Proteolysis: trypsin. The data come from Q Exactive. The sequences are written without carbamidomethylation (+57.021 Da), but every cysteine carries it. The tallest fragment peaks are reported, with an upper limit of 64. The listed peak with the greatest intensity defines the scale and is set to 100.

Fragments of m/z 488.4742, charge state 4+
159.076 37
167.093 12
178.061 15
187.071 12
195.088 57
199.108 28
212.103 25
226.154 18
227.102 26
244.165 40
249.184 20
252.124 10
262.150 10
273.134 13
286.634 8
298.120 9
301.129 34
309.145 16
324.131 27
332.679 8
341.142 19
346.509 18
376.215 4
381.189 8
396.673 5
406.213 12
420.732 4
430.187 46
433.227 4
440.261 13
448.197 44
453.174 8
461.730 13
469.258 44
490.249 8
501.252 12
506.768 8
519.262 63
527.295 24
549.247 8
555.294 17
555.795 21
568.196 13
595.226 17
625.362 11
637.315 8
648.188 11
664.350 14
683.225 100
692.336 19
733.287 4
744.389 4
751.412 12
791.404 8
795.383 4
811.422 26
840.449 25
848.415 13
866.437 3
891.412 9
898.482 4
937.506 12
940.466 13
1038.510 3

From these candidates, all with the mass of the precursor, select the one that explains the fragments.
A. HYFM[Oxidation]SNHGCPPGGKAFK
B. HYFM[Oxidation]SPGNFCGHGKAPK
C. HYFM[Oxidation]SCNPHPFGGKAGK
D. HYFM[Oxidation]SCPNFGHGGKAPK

Answer: D
Series b and y, matched ions: 4 for A, 6 for B, 6 for C and 10 for D.

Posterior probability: 0.99
Ion assignments:
y2-H2O	226.15
y2	244.17
a2	273.13
b4^2	298.12
b2	301.13
y8^2	376.22
b3-H2O	430.19
b3	448.20
y10^2	506.77
y11^2	555.29
y11^2+i	555.80
b4	595.23
y8	751.41
y9	898.48